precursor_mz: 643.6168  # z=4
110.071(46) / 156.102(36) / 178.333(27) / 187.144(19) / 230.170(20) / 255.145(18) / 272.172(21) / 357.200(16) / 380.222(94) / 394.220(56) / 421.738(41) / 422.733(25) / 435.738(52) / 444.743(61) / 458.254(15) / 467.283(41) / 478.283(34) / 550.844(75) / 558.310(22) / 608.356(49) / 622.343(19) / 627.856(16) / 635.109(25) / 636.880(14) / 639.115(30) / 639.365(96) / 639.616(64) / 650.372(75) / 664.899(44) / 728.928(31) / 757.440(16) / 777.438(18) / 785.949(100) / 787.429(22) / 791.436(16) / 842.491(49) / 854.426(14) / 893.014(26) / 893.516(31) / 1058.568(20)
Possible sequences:
  (tmt)-GYK(lac)HTLNQIDSVK(tmt)VWPR [0.75]
Precursor neutral mass: 2570.438 Da
Labelled peaks: immonium H 110.071, whole tag 230.170, y2-NH3 255.145, y2 272.172, b4++ 394.220, b5-H2O++ 435.738, b5++ 444.743, y3 458.254, y7++ 550.844, b7++ 558.310, y8++ 608.356, p-H2O++++ 639.115, p-NH3++++ 639.365, p-NH3++++ 13C 639.616, b3 650.372, y9++ 664.899, y10++ 728.928, y11-NH3++ 777.438, y11++ 785.949, b4 787.429, y12++ 842.491, y13++ 893.014, y13++ 13C 893.516

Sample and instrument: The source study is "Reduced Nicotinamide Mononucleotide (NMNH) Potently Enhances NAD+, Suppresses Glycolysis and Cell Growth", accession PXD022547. Species of origin: Homo sapiens. Enzyme: trypsin. MS/MS on Orbitrap Fusion Lumos, fragmentation by HCD.